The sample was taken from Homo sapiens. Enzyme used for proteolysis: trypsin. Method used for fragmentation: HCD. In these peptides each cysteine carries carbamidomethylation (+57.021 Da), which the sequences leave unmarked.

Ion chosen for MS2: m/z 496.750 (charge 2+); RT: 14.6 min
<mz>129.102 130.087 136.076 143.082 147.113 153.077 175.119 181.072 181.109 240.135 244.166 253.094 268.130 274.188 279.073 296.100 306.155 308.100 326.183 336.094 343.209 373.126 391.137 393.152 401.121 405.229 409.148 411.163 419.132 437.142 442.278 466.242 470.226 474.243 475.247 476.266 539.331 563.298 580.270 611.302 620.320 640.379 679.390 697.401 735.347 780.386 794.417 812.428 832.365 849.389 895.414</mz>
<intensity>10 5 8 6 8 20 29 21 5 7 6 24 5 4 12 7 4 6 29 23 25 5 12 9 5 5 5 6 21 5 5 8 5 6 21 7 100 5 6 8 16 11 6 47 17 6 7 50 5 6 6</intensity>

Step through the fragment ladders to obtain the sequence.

A precursor at m/z 496.750 with charge 2+ means a neutral mass of 991.485 Da.

Beginning at water plus a proton (19.018), read the y ions from the C-terminus:
y1 175.119: +156.101 = R
y3 343.209: +168.090 = a mass that would fit A + P
y4 442.278: +99.069 = V
y5 539.331: +97.053 = P
y6 640.379: +101.048 = T
y7 697.401: +57.022 = G
y8 812.428: +115.027 = D
Taking the last y ion from MH+ leaves 180.06 = H with the terminal +43.01

Reading from the N-terminal end, the b series starts at a proton (1.007):
b1 181.072: +180.065 = H with the terminal +43.01
b2 296.100: +115.028 = D

What the steps support is [+43.0058]-HDGTPV<gap 168.090>R; they leave the rest open.

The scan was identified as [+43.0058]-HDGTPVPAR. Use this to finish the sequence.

Gap 168.090 -> PA (168.090)
The whole peptide comes to 991.484 Da, against 991.485 measured.

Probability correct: 99%
Marked peaks:
ion	m/z
a1+	153.077
y1+	175.119
b1+	181.072
b2+	296.100
y3-NH3+	326.183
y3+	343.209
y4+	442.278
y5+	539.331
y6+	640.379
y7-H2O+	679.390
y7+	697.401
y8-H2O+	794.417
y8+	812.428